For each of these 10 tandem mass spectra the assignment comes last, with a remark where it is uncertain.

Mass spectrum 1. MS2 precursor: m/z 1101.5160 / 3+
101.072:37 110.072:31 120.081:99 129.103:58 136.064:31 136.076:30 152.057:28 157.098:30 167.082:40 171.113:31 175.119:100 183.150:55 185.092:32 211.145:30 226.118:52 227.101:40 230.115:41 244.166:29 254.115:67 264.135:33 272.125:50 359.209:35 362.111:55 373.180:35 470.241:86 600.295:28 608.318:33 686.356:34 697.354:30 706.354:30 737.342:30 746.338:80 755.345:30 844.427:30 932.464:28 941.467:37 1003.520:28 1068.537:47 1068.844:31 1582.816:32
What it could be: no peptide assigned

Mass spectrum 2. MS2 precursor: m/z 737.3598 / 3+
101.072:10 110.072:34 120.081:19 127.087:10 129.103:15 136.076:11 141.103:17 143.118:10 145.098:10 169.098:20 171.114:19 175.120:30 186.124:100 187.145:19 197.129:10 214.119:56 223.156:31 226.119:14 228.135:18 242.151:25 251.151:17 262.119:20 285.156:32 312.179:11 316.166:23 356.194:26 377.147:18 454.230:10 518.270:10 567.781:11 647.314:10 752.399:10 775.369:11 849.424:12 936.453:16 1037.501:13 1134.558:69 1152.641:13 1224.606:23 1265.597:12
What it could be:
#1 NVAAVINFDMPTSSSSYIHR via the M+1 peak | moderate
#2 NVAAVIN[Deamidated]FDMPTSSSSYIHR | very low
Protein's organism: Neurospora crassa
Fragment assignments for the leading candidate: 110.07 [immonium H]; 120.08 [immonium F]; 136.08 [immonium Y]; 143.12 [VA-CO internal]; 171.11 [VA internal]; 175.12 [y1]; 186.12 [a2]; 214.12 [b2]; 223.16 [IH-CO internal]; 228.14 [IN internal]; 242.15 [VAA internal]; 251.15 [IH internal]; 262.12 [NF internal]; 285.16 [b3]; 312.18 [y2]; 356.19 [b4]; 377.15 [NFD internal]; 567.78 [y10²⁺]; 849.42 [y7]; 936.45 [y8]; 1037.50 [y9]; 1134.56 [y10]; 1265.60 [y11]

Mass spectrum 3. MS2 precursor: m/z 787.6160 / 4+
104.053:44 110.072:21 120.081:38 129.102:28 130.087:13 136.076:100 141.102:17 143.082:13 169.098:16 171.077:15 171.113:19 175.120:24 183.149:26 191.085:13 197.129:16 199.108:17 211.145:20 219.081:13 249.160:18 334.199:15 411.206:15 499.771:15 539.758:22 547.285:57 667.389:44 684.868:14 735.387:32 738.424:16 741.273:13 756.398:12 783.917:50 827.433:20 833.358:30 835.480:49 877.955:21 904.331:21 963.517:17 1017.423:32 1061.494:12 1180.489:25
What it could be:
#1 MNGDHWYLYITSPTSSLT[Phospho]PPRTPTSSR via the M+2 peak | very low
#2 MNGDHWYLYITSPTS[Phospho]SLTPPRTPTSSR via the M+2 peak | very low
#3 MNGDHWYLYITSPTSS[Phospho]LTPPRTPTSSR via the M+2 peak | very low
#4 MNGDHWYLYITSPTSSLTPPRT[Phospho]PTSSR via the M+2 peak | very low
Protein's organism: Neurospora crassa
Fragment assignments for the leading candidate: 104.05 [immonium M]; 110.07 [immonium H]; 136.08 [immonium Y]; 171.11 [PT-CO internal]; 175.12 [y1]; 199.11 [PT internal]; 499.77 [y9²⁺]; 547.29 [y5]; 684.87 [y13-H3PO4²⁺]; 735.39 [y14-H3PO4²⁺]; 741.27 [b6]; 783.92 [y15-H3PO4²⁺]; 827.43 [y16-H3PO4²⁺]; 877.96 [y17-H3PO4²⁺]; 904.33 [b7]; 1017.42 [b8]; 1180.49 [b9]

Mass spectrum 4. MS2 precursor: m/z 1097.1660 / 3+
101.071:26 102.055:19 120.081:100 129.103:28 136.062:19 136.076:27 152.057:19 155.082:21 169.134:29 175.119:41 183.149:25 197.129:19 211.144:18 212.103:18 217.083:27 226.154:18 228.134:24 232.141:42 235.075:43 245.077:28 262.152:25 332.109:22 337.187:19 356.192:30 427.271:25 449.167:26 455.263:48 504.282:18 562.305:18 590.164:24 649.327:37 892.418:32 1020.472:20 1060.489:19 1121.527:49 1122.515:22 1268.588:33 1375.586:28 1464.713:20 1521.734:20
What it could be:
#1 ADSYQGS[Phospho]PTQSPIVQQGPVFTQNESSGSVGR via the M+1 peak | low
#2 ADSYQGSPTQS[Phospho]PIVQQGPVFTQNESSGSVGR via the M+1 peak | very low
#3 ADSY[Phospho]QGSPTQSPIVQQGPVFTQNESSGSVGR via the M+1 peak | very low
#4 ADS[Phospho]YQGSPTQSPIVQQGPVFTQNESSGSVGR via the M+1 peak | very low
Protein's organism: Neurospora crassa
Fragment assignments for the leading candidate: 101.07 [immonium Q]; 102.06 [immonium E]; 120.08 [immonium F]; 136.08 [immonium Y]; 175.12 [y1]; 232.14 [y2]; 356.19 [VQQ internal]; 649.33 [y7]; 892.42 [y9]; 1020.47 [y10]; 1121.53 [y11]; 1268.59 [y12]; 1464.71 [y14]; 1521.73 [y15]

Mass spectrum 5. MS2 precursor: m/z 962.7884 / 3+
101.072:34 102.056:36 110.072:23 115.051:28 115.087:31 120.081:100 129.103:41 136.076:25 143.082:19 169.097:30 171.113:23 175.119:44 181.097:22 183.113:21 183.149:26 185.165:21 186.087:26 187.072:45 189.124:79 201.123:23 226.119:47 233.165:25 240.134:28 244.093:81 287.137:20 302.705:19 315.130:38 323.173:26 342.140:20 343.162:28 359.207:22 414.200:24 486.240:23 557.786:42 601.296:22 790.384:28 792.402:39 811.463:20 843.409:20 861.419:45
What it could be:
#1 FLDGPM[Oxidation]IAPTAGIGSSQMLS[Phospho]GLAAAGGEVA via the M+1 peak | low
#2 FLDGPM[Oxidation]IAPTAGIGS[Phospho]SQMLSGLAAAGGEVA via the M+1 peak | very low
#3 FLDGPM[Oxidation]IAPTAGIGSS[Phospho]QMLSGLAAAGGEVA via the M+1 peak | very low
Fragment assignments for the leading candidate: 101.07 [immonium Q]; 102.06 [immonium E]; 120.08 [immonium F]; 171.11 [y2-H2O]; 186.09 [AGG internal]; 189.12 [y2]; 233.17 [a2]; 244.09 [GGE internal]; 315.13 [AGGE internal]; 343.16 [GGEV internal]; 414.20 [y5-H2O]; 790.38 [b7]; 843.41 [b8-H2O]; 861.42 [b8]

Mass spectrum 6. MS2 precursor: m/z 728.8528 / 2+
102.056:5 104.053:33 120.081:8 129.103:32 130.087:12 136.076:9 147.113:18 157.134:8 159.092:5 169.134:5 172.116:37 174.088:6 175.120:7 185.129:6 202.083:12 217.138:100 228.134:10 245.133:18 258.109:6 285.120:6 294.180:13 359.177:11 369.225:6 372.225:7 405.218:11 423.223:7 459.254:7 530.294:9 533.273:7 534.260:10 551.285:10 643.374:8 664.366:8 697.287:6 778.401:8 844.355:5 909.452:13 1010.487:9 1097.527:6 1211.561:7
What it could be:
#1 MLNSTMNLQEFK via the M+1 peak | very high
Mods: none; Backbone bonds with an ion: 10 of 11; Protein's organism: Neurospora crassa
Fragment assignments: 102.06 [immonium E]; 104.05 [immonium M]; 120.08 [immonium F]; 129.10 [y1-H2O]; 130.09 [y1-NH3]; 147.11 [y1]; 174.09 [NS-CO internal]; 202.08 [NS internal]; 217.14 [a2]; 228.13 [LN internal]; 245.13 [b2]; 258.11 [QE internal]; 294.18 [y2]; 359.18 [b3]; 405.22 [y3-H2O]; 423.22 [y3]; 533.27 [y4-H2O]; 534.26 [y4-NH3]; 551.29 [y4]; 664.37 [y5]; 778.40 [y6]; 909.45 [y7]; 1010.49 [y8]; 1097.53 [y9]; 1211.56 [y10]

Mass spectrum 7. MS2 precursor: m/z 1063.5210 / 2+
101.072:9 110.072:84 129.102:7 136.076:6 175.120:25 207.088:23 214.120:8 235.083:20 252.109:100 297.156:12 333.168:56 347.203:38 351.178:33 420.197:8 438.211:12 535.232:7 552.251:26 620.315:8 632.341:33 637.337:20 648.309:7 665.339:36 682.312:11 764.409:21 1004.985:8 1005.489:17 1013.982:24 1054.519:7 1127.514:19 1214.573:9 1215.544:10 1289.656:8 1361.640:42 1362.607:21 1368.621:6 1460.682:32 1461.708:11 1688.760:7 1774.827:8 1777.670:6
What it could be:
#1 HNVSNIVFSSSATVYGDATR via the M+1 peak | very high
Mods: none; Backbone bonds with an ion: 11 of 19; Protein's organism: Neurospora crassa
Fragment assignments: 110.07 [immonium H]; 136.08 [immonium Y]; 175.12 [y1]; 214.12 [NV internal]; 235.08 [b2-NH3]; 252.11 [b2]; 333.17 [b3-H2O]; 347.20 [y3]; 351.18 [b3]; 420.20 [b4-H2O]; 438.21 [b4]; 535.23 [b5-NH3]; 552.25 [b5]; 648.31 [b6-NH3]; 665.34 [b6]; 682.31 [y6]; 764.41 [b7]; 1054.52 [prec-NH3²⁺]; 1127.51 [y11]; 1214.57 [y12]; 1361.64 [y13]; 1460.68 [y14]; 1774.83 [y17]

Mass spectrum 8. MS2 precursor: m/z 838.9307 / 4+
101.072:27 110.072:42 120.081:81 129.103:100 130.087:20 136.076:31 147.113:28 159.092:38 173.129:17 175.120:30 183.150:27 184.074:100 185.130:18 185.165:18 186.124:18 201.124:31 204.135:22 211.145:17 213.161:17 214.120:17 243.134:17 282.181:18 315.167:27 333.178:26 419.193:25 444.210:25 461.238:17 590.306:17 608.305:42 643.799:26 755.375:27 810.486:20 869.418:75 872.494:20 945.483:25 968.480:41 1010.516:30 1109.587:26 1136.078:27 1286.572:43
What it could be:
#1 VKDFPLATLPETRPETSC[Carbamidomethyl]LDIVNFFQEGK via the M+1 peak | high
Mods: carbamidomethylation on C18; Backbone bonds with an ion: 10 of 28; Protein's organism: Neurospora crassa
Fragment assignments: 101.07 [immonium Q]; 120.08 [immonium F]; 129.10 [y1-H2O]; 130.09 [y1-NH3]; 147.11 [y1]; 186.12 [y2-H2O]; 204.14 [y2]; 211.15 [b2-NH3]; 282.18 [PLA internal]; 315.17 [y3-H2O]; 333.18 [y3]; 444.21 [y4-NH3]; 461.24 [y4]; 608.31 [y5]; 755.38 [y6]; 869.42 [y7]; 872.49 [b8]; 968.48 [y8]; 1136.08 [b20²⁺]

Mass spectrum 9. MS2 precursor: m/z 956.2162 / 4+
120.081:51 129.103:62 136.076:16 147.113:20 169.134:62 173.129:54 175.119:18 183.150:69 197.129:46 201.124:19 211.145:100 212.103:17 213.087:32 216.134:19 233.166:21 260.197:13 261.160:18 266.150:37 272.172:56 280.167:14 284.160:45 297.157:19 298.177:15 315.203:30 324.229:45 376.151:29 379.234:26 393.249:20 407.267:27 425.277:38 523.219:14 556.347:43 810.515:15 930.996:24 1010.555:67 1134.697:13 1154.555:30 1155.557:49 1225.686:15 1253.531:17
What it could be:
#1 SIPLLTPES[Phospho]PTDNNNNTAPDYFLSKPVEEPAQLK via the M+2 peak | very low
#2 SIPLLT[Phospho]PESPTDNNNNTAPDYFLSKPVEEPAQLK via the M+2 peak | very low
Fragment assignments for the leading candidate: 120.08 [immonium F]; 129.10 [y1-H2O]; 136.08 [immonium Y]; 147.11 [y1]; 173.13 [a2]; 201.12 [b2]; 260.20 [y2]; 280.17 [b3-H2O]; 297.16 [PAQ internal]; 298.18 [b3]; 324.23 [IPL internal]; 376.15 [PDY internal]; 393.25 [b4-H2O]; 425.28 [PLLT internal]; 523.22 [PDYF internal]; 556.35 [y5]; 931.00 [y16²⁺]; 1010.56 [y9]; 1225.69 [y11]

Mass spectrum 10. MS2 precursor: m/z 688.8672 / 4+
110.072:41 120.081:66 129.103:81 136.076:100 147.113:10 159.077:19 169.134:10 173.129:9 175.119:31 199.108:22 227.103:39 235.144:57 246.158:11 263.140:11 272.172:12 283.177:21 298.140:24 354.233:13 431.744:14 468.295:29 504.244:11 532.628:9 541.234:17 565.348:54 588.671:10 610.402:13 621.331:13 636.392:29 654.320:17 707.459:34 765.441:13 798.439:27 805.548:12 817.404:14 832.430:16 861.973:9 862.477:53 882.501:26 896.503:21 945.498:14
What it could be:
#1 LQSRPSYIAKPRES[Phospho]PVPEAPPPVR via the M+1 peak | moderate
Fragment assignments: 136.08 [immonium Y]; 175.12 [y1]; 199.11 [PE-CO internal]; 227.10 [PE internal]; 283.18 [y5²⁺]; 298.14 [PEA internal]; 431.74 [y8²⁺]; 468.30 [y4]; 504.24 [y13³⁺]; 565.35 [y5]; 636.39 [y6]; 798.44 [b14-H3PO4²⁺]; 832.43 [b7]; 862.48 [y8]; 896.50 [b16-H3PO4²⁺]

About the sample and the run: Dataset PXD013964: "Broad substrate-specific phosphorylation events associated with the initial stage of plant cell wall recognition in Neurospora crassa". The sample was sourced from Neurospora crassa. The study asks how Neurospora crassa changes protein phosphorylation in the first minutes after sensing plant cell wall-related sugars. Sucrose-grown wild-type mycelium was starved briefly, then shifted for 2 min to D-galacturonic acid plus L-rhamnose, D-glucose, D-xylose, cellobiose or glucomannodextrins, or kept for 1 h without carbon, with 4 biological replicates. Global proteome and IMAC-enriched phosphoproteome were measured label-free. Protease: trypsin. The instrument was Q Exactive.